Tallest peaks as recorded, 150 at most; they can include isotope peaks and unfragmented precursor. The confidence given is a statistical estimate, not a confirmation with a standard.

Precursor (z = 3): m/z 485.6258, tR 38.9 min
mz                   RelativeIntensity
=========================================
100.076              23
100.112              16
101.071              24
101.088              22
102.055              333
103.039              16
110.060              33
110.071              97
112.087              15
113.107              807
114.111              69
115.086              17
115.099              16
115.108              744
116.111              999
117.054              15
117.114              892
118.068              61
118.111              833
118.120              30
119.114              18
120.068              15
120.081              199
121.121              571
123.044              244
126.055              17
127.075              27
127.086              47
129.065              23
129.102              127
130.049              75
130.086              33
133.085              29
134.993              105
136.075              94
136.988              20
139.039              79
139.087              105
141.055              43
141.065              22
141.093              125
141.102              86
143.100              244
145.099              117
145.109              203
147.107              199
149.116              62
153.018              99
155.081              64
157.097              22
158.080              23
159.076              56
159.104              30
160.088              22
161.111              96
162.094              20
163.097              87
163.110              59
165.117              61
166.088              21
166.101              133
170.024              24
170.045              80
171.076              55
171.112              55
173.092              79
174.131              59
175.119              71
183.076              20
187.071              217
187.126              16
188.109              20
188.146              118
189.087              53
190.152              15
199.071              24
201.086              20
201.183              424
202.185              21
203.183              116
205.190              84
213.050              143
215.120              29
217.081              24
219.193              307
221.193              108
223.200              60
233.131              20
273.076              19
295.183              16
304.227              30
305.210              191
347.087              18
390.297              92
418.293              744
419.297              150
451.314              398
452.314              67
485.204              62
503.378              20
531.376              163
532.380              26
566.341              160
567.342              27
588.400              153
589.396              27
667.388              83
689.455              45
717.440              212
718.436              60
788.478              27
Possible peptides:
- (itraq8)-LIGEATDK(itraq8) 0.99
Chemical formula: C50[13C]14H111N15[15N]2O20
Share of listed intensity explained: 56%
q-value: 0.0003
Taxon: Drosophila melanogaster
What each peak is: 102.055 imm. E, 113.107 reporter, 114.111 reporter, 115.108 reporter, 116.111 reporter, 117.114 reporter, 118.111 reporter, 118.120 reporter, 119.114 reporter, 121.121 reporter, 305.210 intact tag, 390.297 a1, 418.293 b1, 419.297 b1 M+1, 451.314 y1, 452.314 y1 M+1, 503.378 a2, 531.376 b2, 532.380 b2 M+1, 566.341 y2, 567.342 y2 M+1, 588.400 b3, 667.388 y3, 717.440 b4, 788.478 b5

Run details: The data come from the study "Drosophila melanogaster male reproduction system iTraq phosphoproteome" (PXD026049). The sample derives from Drosophila melanogaster. The study asks how Wolbachia (wMel) infection changes the phosphoproteome of the male reproductive system of Drosophila melanogaster, in relation to spermatogenesis. Male reproductive systems from Wolbachia-infected flies and uninfected (Wolbachia-free) flies were compared in three biological replicates each using iTRAQ labelling and phosphopeptide enrichment. Recorded for this sample: material: male reproductive system (testis, accessory gland, ejaculatory duct, ejaculatory bulb); extract: TiO2 phosphopeptide enrichment; mixed conditions: Wolbachia wMel-infected and uninfected males, 3 replicates each. The digest was prepared with trypsin. These are HCD spectra acquired on Q Exactive HF.